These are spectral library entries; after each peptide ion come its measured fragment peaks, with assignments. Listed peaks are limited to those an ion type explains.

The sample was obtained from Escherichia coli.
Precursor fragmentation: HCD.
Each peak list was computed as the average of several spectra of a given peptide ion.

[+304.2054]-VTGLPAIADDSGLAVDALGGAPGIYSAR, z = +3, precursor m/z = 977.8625
136.077  9 = imm Y
141.103  8 = int PA-CO
143.119  7 = int GL-CO
155.083  12 = int PG
169.098  11 = int PA
171.114  10 = int GL
175.120  28 = y1
185.130  7 = int AI
187.073  6 = int AD
268.168  11 = int GLP
282.183  6 = int LPA
286.142  12 = int AVD
302.100  8 = int ADD
305.211  13 = whole tag
333.191  11 = y3
404.281  36 = b1
468.249  10 = int PAIAD
496.256  14 = y4
505.329  9 = b2
562.353  20 = b3
583.277  13 = int PAIADD
647.442  14 = a4
675.437  100 = b4
746.392  10 = y7-NH3
763.416  74 = y7
834.455  12 = y8
843.529  47 = b6
891.476  35 = y9
948.497  82 = y10
956.613  43 = b7
1027.652  19 = b8
1061.583  23 = y11
1132.621  17 = y12
1142.682  7 = b9
1247.650  25 = y13
1257.706  6 = b10
1346.725  12 = y14
1401.763  16 = b12
1417.757  9 = y15
ID confidence: confident

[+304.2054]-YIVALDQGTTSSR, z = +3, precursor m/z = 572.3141
101.072  18 = imm Q
136.077  17 = imm Y
157.135  17 = int AL-CO
158.093  14 = y1-NH3
171.114  8 = int VA
175.120  41 = y1
185.130  10 = int AL
229.120  9 = int LD
244.094  8 = int DQ
305.211  25 = whole tag
349.185  15 = y3
440.281  29 = a1
450.233  13 = y4
468.276  100 = b1
551.282  11 = y5
553.364  10 = a2
581.361  91 = b2
608.304  46 = y6
680.430  45 = b3
718.351  7 = y7-H2O
719.336  18 = y7-NH3
736.362  29 = y7
751.466  31 = b4
851.390  29 = y8
964.476  12 = y9
1035.514  9 = y10
ID confidence: confident

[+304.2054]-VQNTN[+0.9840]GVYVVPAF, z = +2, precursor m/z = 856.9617
101.072  12 = imm Q
136.077  100 = imm Y
166.087  22 = y1
237.124  30 = y2
305.212  25 = whole tag
334.178  91 = y3
404.281  46 = b1
532.339  23 = b2
646.383  18 = b3
747.427  14 = b4
862.463  29 = b5
919.480  24 = b6
1018.547  46 = b7
1181.612  53 = b8
1280.688  21 = b9
1379.736  11 = b10
ID confidence: confident

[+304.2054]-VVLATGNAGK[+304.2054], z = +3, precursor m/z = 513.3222
141.067  7 = int TG-H2O
145.101  16 = int AT-CO
155.082  7 = int AT-H2O
158.093  12 = int NA-CO
159.077  7 = int TG
172.073  11 = int GN
173.093  7 = int AT
186.088  6 = int NA
273.121  9 = int TGN
305.211  25 = whole tag
344.161  5 = int ATGN
376.286  11 = a1
404.281  90 = b1
451.318  27 = y1
475.357  6 = a2
503.349  100 = b2
508.340  58 = y2
579.378  17 = y3
588.442  5 = a3
616.435  51 = b3
687.472  22 = b4
693.421  7 = y4
733.416  7 = y5-NH3
750.442  7 = y5
ID confidence: confident

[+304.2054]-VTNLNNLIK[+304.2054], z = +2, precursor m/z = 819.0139
305.212  61 = whole tag
376.287  11 = a1
404.281  73 = b1
451.319  100 = y1
505.333  9 = b2
564.406  16 = y2
619.375  21 = b3
732.459  11 = b4
846.502  12 = b5
960.544  23 = b6
1073.630  15 = b7
1186.706  9 = b8
1233.744  10 = y8
ID confidence: confident

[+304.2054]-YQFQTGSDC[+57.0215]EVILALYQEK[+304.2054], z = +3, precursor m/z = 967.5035
101.072  24 = imm Q
102.056  15 = imm E
133.044  15 = imm C(cam)
136.076  41 = imm Y
298.213  10 = int ILA
305.211  52 = whole tag
405.108  9 = int DC[+57.0215]E
440.279  14 = a1
451.318  100 = y1
468.275  57 = b1
562.349  11 = y2-H2O
596.335  51 = b2
691.395  22 = y3-NH3
708.419  30 = y3
743.404  32 = b3
972.508  32 = b5
984.565  30 = y5
1029.533  16 = b6
1055.606  25 = y6
1116.560  14 = b7
1231.599  30 = b8
1520.661  35 = b10
1619.734  23 = b11
ID confidence: confident